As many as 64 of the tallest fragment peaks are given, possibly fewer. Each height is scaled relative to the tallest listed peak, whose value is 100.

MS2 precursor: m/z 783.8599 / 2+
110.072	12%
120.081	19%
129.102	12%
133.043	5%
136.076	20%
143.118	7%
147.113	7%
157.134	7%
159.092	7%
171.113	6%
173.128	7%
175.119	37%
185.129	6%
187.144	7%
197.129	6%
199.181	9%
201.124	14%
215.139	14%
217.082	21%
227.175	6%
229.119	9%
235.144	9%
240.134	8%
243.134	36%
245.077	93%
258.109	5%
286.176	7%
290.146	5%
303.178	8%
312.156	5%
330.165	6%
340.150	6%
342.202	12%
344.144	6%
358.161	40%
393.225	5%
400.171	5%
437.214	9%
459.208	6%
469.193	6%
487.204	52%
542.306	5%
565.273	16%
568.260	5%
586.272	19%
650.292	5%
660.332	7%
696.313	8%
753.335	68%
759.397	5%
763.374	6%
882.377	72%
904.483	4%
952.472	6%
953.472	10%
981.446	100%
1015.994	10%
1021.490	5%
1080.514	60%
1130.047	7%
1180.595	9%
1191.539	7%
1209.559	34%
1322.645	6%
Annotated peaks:
  120.081 imm(F)
  175.119 y_1
  201.124 int. EV-28
  215.139 int. EL-28
  217.082 a_2
  229.119 int. EV
  243.134 int. EL
  245.077 b_2
  290.146 y_2
  330.165 a_3
  340.150 b_3-18
  342.202 int. LEV
  358.161 b_3
  437.214 y_3
  459.208 a_4
  469.193 b_4-18
  487.204 b_4
  565.273 y_4
  568.260 b_5-18
  586.272 b_5
  696.313 y_5
  753.335 y_6
  882.377 y_7
  981.446 y_8
  1080.514 y_9
  1191.539 y_10-18
  1209.559 y_10
  1322.645 y_11
Peptide: DELEVVEGMQFDR - almost certain, 99%
Modifications: none | Molecular formula: C66H103N17O25S | Calculated monoisotopic mass: 1565.7032 Da | Mass error: +1.3 ppm | Explained intensity: 75% | Backbone bonds with an ion: 11 of 12 | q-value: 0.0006 | From protein: Chaperonin GroEL (groEL, Q0KDR7) | Organism: Cupriavidus necator | Residues whose order the peaks leave open: D1-E2

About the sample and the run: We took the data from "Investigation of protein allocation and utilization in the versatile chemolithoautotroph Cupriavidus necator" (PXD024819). Species of origin: Cupriavidus necator H16. Sample details: strain: H16 (DSM 428); genome: GCA_000009285.2; material: whole cells; setting: chemostat steady state; medium: minimal medium, ammonium limitation (fructose carbon source); dilution rate: 0.20 per hour. Protein cleavage by trypsin. The fragmentation method was HCD, and the measurements were made on Q Exactive HF.